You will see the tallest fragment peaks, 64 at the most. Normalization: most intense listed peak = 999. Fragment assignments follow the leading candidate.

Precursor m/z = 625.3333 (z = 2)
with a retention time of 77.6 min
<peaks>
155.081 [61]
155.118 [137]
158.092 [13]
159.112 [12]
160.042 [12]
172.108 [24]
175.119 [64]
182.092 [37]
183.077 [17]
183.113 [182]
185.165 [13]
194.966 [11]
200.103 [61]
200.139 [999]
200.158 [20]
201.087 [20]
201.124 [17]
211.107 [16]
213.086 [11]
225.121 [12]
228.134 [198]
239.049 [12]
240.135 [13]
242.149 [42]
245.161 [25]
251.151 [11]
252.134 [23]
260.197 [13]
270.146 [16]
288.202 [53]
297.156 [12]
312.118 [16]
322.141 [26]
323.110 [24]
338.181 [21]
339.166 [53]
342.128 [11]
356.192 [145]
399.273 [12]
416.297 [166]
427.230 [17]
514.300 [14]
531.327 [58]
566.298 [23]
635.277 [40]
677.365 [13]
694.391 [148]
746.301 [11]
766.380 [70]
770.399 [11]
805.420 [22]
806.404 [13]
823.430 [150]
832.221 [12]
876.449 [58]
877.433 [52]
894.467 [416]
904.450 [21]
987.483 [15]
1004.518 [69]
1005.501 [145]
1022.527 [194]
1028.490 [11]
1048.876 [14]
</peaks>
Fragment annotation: 172.108 internal QA-CO; 183.077 internal AE-H2O; 200.103 internal QA; 200.139 a2; 201.087 internal AE; 211.107 b2-NH3; 228.134 b2; 242.149 internal LQ; 260.197 y2; 338.181 b3-H2O; 339.166 b3-NH3; 356.192 b3; 399.273 y3-NH3; 416.297 y3; 427.230 b4; 514.300 y4-NH3; 531.327 y4; 677.365 y5-NH3; 694.391 y5; 805.420 y6-H2O; 806.404 y6-NH3; 823.430 y6; 877.433 y7-NH3; 894.467 y7; 1004.518 y8-H2O; 1005.501 y8-NH3; 1022.527 y8
Possible identities:
  NLQAEYDRLK [near certain]
Formula: C54H88N16O18
Calculated monoisotopic mass: 1248.6463 Da
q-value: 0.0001
Protein: Dystrophin (Dmd, P11531)

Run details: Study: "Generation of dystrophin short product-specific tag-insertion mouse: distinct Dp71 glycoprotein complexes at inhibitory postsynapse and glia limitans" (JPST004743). Organism(s): Mus musculus. For digestion, trypsin was used. Instrument: Q Exactive, HCD.